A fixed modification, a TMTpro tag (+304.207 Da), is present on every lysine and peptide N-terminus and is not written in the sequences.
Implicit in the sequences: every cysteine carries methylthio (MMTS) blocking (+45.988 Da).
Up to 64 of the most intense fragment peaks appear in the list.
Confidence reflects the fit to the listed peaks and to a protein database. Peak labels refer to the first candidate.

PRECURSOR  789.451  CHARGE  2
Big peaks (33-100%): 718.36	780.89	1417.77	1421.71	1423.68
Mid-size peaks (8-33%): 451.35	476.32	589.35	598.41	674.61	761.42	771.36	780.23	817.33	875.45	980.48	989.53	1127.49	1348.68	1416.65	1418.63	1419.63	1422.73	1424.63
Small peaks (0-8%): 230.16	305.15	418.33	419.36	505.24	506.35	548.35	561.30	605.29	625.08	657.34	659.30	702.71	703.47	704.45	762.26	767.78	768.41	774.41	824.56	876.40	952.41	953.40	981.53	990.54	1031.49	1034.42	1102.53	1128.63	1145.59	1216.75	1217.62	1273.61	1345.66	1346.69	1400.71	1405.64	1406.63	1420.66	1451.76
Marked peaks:
p-H2O²⁺ 780.89
b7 1127.49
b6 980.48
y3 761.42
y2 598.41
y1 451.35
y5 989.53
b5 817.33
b3 589.35
y4 875.45
b2 476.32
b4 703.47
b7 M+1 1128.63
y6 1102.53
a3 561.30
y5 M+1 990.54
b6 M+1 981.53
y7 1216.75
y4 M+1 876.40
b4 M+1 704.45
y3 M+1 762.26
Top hit: GNINNYFK [99%]
Elemental formula: C60[13C]14H114N14[15N]4O19
Calculated monoisotopic mass: 1576.8859 Da
Intensity explained: 43%
Observed mass: 1576.887 Da
Order taken from the database: none

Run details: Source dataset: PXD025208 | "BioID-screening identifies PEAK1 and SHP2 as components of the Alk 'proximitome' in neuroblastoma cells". The sample derives from Homo sapiens. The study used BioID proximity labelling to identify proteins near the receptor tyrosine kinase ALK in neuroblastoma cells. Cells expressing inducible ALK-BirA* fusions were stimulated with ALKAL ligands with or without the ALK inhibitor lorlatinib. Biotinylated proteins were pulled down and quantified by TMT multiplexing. Conditions of this sample: strain: neuroblastoma cell line expressing inducible ALK-BirA*; material: cells; extract: streptavidin pull-down of biotinylated proteins. Proteins were subjected to digestion with trypsin. Instrument used: Orbitrap Fusion Lumos. Fragmentation used: CID. Fragment masses are of low resolution, good to about 0.5 m/z.